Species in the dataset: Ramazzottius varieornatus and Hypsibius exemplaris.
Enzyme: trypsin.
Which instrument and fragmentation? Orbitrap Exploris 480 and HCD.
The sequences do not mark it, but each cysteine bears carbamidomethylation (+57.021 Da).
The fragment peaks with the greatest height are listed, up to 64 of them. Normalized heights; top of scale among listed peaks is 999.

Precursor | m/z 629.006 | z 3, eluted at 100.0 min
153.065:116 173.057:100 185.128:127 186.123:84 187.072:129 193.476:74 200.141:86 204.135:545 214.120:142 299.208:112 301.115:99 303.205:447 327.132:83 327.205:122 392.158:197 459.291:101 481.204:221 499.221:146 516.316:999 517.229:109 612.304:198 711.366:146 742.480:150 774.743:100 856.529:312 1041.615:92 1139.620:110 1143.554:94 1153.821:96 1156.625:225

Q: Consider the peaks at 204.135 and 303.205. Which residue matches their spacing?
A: The distance between the peaks is 99.070, which fits the residue mass of valine (V), 99.068.

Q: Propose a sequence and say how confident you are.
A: EGASTALVDGQNLLGGVVGK
Estimated probability: 99%

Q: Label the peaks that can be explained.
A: {"int. DG": 173.057, "int. AL": 185.128, "y2-H2O": 186.123, "b2": 187.072, "y2": 204.135, "int. GGV": 214.120, "int. DGQ": 301.115, "y3": 303.205, "b4-H2O": 327.132, "int. LGGV": 327.205, "y5": 459.291, "b6-H2O": 499.221, "y6": 516.316, "b6": 517.229, "b7-H2O": 612.304, "b8-H2O": 711.366, "y8": 742.480, "y9": 856.529, "y11": 1041.615, "y12-NH3": 1139.620, "y12": 1156.625}

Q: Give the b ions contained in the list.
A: b2 and b6.